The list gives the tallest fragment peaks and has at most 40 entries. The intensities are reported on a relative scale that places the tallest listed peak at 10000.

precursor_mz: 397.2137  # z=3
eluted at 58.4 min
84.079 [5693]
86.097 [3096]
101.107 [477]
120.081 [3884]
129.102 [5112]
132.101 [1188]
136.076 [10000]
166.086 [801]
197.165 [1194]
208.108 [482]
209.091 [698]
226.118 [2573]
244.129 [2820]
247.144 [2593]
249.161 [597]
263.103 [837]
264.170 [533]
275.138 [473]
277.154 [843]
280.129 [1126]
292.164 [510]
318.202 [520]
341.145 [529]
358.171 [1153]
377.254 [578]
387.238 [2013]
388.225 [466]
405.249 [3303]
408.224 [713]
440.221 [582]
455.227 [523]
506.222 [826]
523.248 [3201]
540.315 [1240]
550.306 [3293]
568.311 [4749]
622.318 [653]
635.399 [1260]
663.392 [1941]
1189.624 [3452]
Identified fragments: imm. Y at 136.08, b4 at 568.31, imm. F at 120.08, parent at 1189.62, b3 at 405.25, b4-H2O at 550.31, y4 at 523.25, imm. L/I at 86.10, int(DK) at 244.13, b3-H2O at 387.24, a4 at 540.32, int(DKN) at 358.17, y2 at 280.13, int(YL) at 277.15, y2-NH3 at 263.10, y4-NH3 at 506.22, y1 at 166.09, y3 at 408.22, y5 at 622.32, int(YL-CO) at 249.16, a3 at 377.25, a2 at 264.17, b2 at 292.16, a1 at 101.11, b2-NH3 at 275.14, b3-NH3 at 388.23
Candidate: KYLYVDKNF (prob. 99%)
Mods: none
Monoisotopic mass: 1188.6179 Da
Precursor error: +1.1 ppm
Explained intensity: 67%
Backbone bonds with an ion: 7 of 8
From protein: Myosin-9 (MYH9, P35579)
Protein positions: 8-16
Organism: Homo sapiens
Precursor neutral mass: 1188.619 Da

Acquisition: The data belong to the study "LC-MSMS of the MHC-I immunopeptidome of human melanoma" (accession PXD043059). Taxonomy: Homo sapiens. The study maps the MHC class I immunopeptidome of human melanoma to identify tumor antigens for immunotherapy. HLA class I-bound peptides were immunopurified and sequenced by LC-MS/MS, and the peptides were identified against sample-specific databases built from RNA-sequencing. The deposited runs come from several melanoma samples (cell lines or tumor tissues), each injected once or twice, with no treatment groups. Sample conditions: extract: MHC class I immunoprecipitated peptides. These are peptides measured without any protease digest. MS instrument: orbitrap.